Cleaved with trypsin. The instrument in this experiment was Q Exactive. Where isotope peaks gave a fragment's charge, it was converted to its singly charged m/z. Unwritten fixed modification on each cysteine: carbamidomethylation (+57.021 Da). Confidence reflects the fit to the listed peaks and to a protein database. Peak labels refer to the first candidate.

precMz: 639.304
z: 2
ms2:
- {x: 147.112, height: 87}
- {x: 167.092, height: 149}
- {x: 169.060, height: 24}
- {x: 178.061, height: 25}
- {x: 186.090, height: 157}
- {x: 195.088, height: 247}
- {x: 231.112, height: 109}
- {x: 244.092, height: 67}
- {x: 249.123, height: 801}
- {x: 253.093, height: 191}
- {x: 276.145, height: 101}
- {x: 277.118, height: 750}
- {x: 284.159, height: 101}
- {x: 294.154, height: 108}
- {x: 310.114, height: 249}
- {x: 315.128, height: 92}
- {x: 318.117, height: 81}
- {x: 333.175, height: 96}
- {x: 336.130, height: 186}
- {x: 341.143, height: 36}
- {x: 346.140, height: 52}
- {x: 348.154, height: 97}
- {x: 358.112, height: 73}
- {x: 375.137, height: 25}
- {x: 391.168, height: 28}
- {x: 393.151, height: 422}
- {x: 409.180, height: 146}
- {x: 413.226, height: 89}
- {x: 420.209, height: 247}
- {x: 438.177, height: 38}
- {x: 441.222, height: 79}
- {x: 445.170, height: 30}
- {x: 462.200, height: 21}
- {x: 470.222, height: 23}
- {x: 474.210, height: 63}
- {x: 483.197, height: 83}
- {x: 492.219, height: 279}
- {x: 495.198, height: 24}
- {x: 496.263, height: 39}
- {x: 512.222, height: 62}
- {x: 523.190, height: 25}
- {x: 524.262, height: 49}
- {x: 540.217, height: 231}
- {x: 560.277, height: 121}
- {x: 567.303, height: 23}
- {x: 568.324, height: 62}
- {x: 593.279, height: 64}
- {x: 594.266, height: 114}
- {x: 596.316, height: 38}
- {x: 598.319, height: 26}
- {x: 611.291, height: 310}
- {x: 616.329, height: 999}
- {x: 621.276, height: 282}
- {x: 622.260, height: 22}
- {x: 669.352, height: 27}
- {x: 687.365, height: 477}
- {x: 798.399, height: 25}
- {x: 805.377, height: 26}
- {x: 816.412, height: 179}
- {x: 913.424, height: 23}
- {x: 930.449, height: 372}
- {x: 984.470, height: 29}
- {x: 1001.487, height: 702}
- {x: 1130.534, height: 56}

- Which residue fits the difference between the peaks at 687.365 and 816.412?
  They sit 129.047 apart, and that matches glutamate (E) (residue mass 129.043).

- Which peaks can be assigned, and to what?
  147.112 y1, 244.092 int. NE, 249.123 a2, 277.118 b2, 284.159 int. PVS, 315.128 int. EAN, 333.175 y3, 348.154 b3, 420.209 y4, 445.170 b4-NH3, 462.200 b4, 470.222 int. PVSGE, 598.319 y6-H2O, 616.329 y6, 669.352 y7-H2O, 687.365 y7, 798.399 y8-H2O, 816.412 y8, 913.424 y9-NH3, 930.449 y9, 984.470 y10-NH3, 1001.487 y10, 1130.534 y11

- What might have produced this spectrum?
  FEANEAPVSGEK
Conf.: 99%

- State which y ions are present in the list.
  y1, y3, y4, y6, y7, y8, y9, y10 and y11.